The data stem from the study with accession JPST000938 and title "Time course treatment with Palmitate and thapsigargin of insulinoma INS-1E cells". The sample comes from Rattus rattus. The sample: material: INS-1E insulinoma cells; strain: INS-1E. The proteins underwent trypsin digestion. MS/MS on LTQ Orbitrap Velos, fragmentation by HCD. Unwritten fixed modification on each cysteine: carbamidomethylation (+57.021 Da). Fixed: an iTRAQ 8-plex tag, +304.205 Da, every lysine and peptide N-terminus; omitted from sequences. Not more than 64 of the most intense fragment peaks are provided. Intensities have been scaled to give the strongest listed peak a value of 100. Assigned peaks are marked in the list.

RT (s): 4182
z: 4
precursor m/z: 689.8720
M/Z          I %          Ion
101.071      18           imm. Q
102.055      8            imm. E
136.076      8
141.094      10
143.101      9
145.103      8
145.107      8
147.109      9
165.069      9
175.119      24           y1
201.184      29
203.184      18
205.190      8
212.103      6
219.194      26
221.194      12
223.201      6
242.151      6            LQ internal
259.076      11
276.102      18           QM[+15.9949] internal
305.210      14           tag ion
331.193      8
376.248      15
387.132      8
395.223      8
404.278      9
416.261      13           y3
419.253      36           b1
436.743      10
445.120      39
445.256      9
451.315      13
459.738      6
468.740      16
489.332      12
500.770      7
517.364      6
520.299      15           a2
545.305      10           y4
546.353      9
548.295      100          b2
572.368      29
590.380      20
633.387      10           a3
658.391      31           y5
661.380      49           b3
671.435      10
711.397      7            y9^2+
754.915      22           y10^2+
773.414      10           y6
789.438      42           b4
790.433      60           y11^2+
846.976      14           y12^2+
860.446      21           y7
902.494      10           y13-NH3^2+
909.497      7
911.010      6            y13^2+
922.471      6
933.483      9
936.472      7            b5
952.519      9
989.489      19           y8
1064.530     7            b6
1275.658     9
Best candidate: NELQM[+15.9949]QLASKESDIEQLR (99%)
Modifications: oxidation on M5
Molecular formula: C102[13C]14H198N32[15N]2O40S
Calculated mass: 2755.4636 Da
Mass error: -1.7 ppm
Share of listed intensity explained: 56%
Bonds covered: 16 of 17
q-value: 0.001
Measured neutral mass: 2755.459 Da